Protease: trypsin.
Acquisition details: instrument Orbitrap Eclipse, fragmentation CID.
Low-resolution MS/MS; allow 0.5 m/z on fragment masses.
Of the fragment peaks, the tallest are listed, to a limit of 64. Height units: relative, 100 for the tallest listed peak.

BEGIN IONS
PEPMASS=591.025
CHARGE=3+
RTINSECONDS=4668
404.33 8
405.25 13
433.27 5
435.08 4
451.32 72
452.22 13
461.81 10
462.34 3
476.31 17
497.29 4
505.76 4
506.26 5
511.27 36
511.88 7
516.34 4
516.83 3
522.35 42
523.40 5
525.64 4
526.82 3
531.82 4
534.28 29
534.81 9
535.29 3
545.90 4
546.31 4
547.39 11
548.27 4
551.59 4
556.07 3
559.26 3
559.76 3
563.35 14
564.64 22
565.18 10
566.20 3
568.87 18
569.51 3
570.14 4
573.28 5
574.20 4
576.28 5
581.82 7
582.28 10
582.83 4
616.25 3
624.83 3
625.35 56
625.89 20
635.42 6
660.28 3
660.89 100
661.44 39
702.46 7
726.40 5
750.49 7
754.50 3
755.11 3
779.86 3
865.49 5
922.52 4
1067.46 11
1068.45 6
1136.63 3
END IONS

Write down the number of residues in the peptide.
Its length is 11 residues.

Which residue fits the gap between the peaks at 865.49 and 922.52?
They sit 57.03 apart, and that matches glycine (G) (residue mass 57.02).

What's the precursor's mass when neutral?
Using (m/z − 1.00728) × 3, the mass is 1770.053 Da.

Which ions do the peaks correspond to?
m/z 451.32: y1 +K(tmtpro)
m/z 522.35: y2 +A
m/z 635.42: y3 +L
m/z 750.49: y4 +D
m/z 702.46: b4
m/z 865.49: b5 +Y
m/z 922.52: b6 +G
m/z 461.81: b6(2+)
m/z 511.27: b7(2+) +V
m/z 1136.63: b8 +D
m/z 568.87: b8(2+)
m/z 625.35: b9(2+) +L
m/z 660.89: b10(2+) +A
m/z 452.22: y1 isotope
m/z 523.40: y2 isotope

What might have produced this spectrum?
(tmtpro)-GQVLYGVDLAK(tmtpro)
Probability: 0.99
Could also be: n/a

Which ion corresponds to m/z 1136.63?
Ion b8 is the peak at m/z 1136.63: the first 8 residues (GQVLYGVD), charge 1+.

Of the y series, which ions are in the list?
y1, y2, y3 and y4.

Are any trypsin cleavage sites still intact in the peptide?
No.